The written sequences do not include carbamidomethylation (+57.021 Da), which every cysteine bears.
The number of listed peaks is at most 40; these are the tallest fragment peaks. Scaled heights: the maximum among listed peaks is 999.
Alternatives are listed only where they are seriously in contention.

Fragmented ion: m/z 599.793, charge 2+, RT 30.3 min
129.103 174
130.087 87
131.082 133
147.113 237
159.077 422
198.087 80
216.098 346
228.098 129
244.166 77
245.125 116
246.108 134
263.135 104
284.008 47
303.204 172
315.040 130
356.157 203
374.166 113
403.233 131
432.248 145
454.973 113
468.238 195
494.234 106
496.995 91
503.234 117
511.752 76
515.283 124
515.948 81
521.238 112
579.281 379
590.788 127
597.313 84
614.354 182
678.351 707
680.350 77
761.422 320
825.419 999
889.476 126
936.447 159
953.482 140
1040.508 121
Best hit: TGSQFVM(+15.99)EGVK (confidence 99%)
PTMs: oxidation on M7
Molecular formula: C51H83N13O18S
Share of listed intensity explained: 84%
From protein: Sec1 family domain-containing protein 1 (SCFD1, Q8WVM8)
Species: Homo sapiens
Interpreted peaks:
* 129.103 = y1-H2O
* 130.087 = y1-NH3
* 131.082 = a2
* 147.113 = y1
* 159.077 = b2
* 198.087 = internal SQ-H2O
* 216.098 = internal SQ
* 228.098 = b3-H2O
* 246.108 = b3
* 303.204 = y3
* 356.157 = b4-H2O
* 374.166 = b4
* 432.248 = y4
* 468.238 = y8-H2O++
* 503.234 = b5-H2O
* 511.752 = y9-H2O++
* 515.283 = y5-CH4SO
* 521.238 = b5
* 579.281 = y5
* 590.788 = p-H2O++
* 614.354 = y6-CH4SO
* 678.351 = y6
* 761.422 = y7-CH4SO
* 825.419 = y7
* 889.476 = y8-CH4SO
* 936.447 = y8-NH3
* 953.482 = y8
* 1040.508 = y9

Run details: The sample originates from Homo sapiens. Method used for fragmentation: HCD.